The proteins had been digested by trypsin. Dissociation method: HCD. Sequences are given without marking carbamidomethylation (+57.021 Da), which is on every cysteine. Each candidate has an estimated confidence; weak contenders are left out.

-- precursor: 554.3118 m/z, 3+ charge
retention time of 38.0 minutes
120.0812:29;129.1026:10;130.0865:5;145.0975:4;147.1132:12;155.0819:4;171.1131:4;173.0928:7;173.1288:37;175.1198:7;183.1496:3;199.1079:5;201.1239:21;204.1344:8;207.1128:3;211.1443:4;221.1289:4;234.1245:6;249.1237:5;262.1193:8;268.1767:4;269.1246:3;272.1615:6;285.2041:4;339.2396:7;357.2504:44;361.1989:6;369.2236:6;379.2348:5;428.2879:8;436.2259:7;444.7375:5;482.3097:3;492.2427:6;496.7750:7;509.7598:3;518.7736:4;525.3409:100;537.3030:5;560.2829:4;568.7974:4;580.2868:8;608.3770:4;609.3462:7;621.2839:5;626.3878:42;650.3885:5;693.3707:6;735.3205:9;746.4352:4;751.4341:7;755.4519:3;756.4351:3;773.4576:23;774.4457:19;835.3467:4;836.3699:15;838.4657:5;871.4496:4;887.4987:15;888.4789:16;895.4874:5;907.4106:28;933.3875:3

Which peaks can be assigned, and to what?
| m/z | ion |
|---|---|
| 147.1132 | y1+ +K |
| 357.2504 | y3+ +PL |
| 428.2879 | y4+ +A |
| 525.3409 | y5+ +P |
| 626.3878 | y6+ +T |
| 773.4576 | y7+ +F |
| 887.4987 | y8+ +N |
| 285.2041 | b2+ +KR |
| 888.4789 | b8+ |
| 444.7375 | b8++ |
| 568.7974 | b10++ +FT |
| 129.1026 | y1-H2O+ |
| 130.0865 | y1-NH3+ |
| 339.2396 | y3-H2O+ |
| 608.3770 | y6-H2O+ |
| 755.4519 | y7-H2O+ |
| 756.4351 | y7-NH3+ |
| 268.1767 | b2-NH3+ |
| 609.3462 | b6-H2O+ |
| 871.4496 | b8-NH3+ |
| 436.2259 | b8-NH3++ |
| 509.7598 | b9-NH3++ |
| 560.2829 | b10-NH3++ |
| 171.1131 | int(PT-CO) |
| 183.1496 | int(PL-CO) |
| 199.1079 | int(PT) |
| 211.1443 | int(PL) |
| 221.1289 | int(FT-CO) |
| 234.1245 | int(FN-CO) |
| 249.1237 | int(FT) |
| 262.1193 | int(FN) |
| 379.2348 | int(PAPL) |
| 120.0812 | imm(F) |

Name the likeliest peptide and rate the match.
KRPTGSFNFTPAPLK
Confidence: secure